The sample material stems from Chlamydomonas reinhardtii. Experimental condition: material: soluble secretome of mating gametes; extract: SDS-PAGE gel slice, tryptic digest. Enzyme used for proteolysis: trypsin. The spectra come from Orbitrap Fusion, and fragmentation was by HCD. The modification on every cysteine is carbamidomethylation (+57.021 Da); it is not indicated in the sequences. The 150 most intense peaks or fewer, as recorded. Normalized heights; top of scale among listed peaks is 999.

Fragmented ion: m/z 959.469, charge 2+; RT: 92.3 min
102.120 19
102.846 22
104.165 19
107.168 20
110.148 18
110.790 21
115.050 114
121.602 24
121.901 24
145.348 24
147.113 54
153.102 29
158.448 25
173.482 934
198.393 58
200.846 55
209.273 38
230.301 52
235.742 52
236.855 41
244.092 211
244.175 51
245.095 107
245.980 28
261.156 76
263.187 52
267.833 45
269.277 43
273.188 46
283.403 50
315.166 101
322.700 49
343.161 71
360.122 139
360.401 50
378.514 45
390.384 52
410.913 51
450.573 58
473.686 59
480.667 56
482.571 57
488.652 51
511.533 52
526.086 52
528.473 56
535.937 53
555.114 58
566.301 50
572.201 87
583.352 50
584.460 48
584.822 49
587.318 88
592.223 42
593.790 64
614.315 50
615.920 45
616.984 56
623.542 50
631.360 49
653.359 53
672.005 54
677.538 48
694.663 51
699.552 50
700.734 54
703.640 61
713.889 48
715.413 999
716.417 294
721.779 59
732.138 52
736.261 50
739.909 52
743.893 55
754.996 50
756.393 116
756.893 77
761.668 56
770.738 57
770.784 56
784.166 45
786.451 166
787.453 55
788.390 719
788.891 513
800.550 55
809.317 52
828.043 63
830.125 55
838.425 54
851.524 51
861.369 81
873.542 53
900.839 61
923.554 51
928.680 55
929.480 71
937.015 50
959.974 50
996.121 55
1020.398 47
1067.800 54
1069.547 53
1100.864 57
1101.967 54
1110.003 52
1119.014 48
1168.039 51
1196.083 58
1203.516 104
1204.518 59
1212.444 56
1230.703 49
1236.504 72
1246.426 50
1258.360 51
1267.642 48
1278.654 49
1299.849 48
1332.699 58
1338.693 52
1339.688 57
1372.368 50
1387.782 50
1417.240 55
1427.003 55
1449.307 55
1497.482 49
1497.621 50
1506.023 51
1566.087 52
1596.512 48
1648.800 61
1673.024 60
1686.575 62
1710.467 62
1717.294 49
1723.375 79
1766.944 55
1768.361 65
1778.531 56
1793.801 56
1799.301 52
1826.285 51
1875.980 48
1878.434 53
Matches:
* GGEVPM[Oxidation]DETSLAPPFLNK, high
Modified residues: oxidation on M6
Formula: C84H132N20O29S
Calculated monoisotopic mass: 1916.9190 Da
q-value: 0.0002
Species: Chlamydomonas reinhardtii
Order not shown by the fragments: P5-L11, P13-L16
Peak identities: 715.413 (y(6)); 788.390 (y(14)++); 788.891 (y(14)++ isotope); 716.417 (y(6) isotope); 244.092 (b(3)); 786.451 (y(7)); 360.122 (int PM[Oxidation]D); 756.393 (y(14)-CH4SO++); 115.050 (b(2)); 1203.516 (b(12)); 315.166 (a(4)); 756.893 (y(14)-CH4SO++ isotope); 261.156 (y(2)); 343.161 (b(4)); 1204.518 (b(12) isotope); 787.453 (y(7) isotope); 147.113 (y(1))